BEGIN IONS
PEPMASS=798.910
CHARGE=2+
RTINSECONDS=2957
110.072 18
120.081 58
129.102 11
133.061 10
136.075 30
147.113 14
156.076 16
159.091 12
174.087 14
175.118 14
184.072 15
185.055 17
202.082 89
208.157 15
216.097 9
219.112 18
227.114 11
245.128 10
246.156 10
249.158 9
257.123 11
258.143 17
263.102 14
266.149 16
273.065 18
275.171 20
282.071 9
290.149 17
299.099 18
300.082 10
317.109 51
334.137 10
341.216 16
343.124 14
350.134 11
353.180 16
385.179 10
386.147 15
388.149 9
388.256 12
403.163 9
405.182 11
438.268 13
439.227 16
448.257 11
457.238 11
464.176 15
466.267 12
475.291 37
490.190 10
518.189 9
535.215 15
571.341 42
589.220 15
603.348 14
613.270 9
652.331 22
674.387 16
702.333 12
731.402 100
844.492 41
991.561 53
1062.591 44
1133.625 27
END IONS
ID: NSDFAAFIGAQSLQK 99%
Modifications: none | Monoisotopic mass: 1595.7944 Da | Intensity explained: 65% | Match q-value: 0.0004 | Precursor neutral mass: 1595.805 Da
Marked peaks: 120.081 F immonium, 129.102 y1-H2O, 147.113 y1, 174.087 a2, 184.072 b2-H2O, 185.055 b2-NH3, 202.082 b2, 216.097 internal QS, 219.112 internal FA, 257.123 internal GAQ, 258.143 y2-NH3, 263.102 internal DF, 275.171 y2, 290.149 internal FAA, 299.099 b3-H2O, 300.082 b3-NH3, 317.109 b3, 334.137 internal DFA, 350.134 internal SDF, 388.256 y3, 457.238 internal QSLQ, 464.176 b4, 475.291 y4, 518.189 b5-NH3, 535.215 b5, 589.220 b6-NH3, 603.348 y5, 674.387 y6, 731.402 y7, 844.492 y8, 991.561 y9, 1062.591 y10, 1133.625 y11

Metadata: Digestion: trypsin. Recorded with HCD fragmentation (instrument: Q Exactive).